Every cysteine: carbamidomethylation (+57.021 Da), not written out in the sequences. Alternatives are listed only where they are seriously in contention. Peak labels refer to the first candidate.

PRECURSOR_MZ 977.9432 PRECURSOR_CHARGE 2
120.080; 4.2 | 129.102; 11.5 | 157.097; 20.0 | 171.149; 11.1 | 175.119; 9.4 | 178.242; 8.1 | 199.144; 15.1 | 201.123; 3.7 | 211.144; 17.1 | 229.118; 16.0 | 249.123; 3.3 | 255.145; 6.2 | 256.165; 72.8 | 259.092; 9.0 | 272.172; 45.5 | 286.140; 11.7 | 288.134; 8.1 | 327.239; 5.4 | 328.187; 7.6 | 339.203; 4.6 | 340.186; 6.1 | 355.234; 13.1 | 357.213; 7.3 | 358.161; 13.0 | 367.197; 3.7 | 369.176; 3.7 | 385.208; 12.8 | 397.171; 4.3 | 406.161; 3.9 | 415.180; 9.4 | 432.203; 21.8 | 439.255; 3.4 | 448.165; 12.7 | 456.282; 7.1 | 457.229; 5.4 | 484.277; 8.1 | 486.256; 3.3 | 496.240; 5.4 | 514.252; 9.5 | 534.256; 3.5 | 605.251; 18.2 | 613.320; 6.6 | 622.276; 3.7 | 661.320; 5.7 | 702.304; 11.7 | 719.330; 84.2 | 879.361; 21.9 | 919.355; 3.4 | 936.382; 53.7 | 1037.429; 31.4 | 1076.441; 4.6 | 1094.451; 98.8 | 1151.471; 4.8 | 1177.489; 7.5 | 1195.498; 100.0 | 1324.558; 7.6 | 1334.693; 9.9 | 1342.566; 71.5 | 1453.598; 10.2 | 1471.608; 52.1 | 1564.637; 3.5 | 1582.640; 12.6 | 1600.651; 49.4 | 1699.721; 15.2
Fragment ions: 175.119 y1 +R, 272.172 y2 +P, 432.203 y3 +C, 622.276 y4 +W(kyn), 719.330 y5 +P, 879.361 y6 +C, 936.382 y7 +G, 1037.429 y8 +T, 1094.451 y9 +G, 1195.498 y10 +T, 1342.566 y11 +F, 1471.608 y12 +E, 1600.651 y13 +E, 1699.721 y14 +V, 157.097 b2 +GV, 256.165 b3 +V, 355.234 b4 +V, 484.277 b5 +E, 613.320 b6 +E, 255.145 y2-NH3, 415.180 y3-NH3, 605.251 y4-NH3, 702.304 y5-NH3, 919.355 y7-NH3, 1076.441 y9-H2O, 1177.489 y10-H2O, 1324.558 y11-H2O, 1453.598 y12-H2O, 1582.640 y13-H2O, 129.102 a2, 327.239 a4, 456.282 a5, 171.149 internal VV-CO, 199.144 internal VV, 201.123 internal VE-CO, 229.118 internal VE, 249.123 internal FT, 259.092 internal EE, 288.134 internal PW(kyn), 328.187 internal VVE, 358.161 internal VEE, 406.161 internal EEF, 448.165 internal CPW(kyn), 457.229 internal VVEE, 120.080 imm F
Candidates:
* GVVVEEFTGTGCPW(kyn)CPR (prob. 0.90)
Measured neutral mass: 1953.872 Da

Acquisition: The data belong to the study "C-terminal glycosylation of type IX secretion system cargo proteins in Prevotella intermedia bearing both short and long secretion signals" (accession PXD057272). Sample: Prevotella intermedia ATCC 25611 = DSM 20706. The sample: strain: ATCC 25611; medium: brain-heart infusion and tryptic soy broth with hemin, vitamin K and cysteine; time: 24 h growth. Digestion: trypsin. Tandem mass spectra were obtained on Orbitrap Fusion Lumos.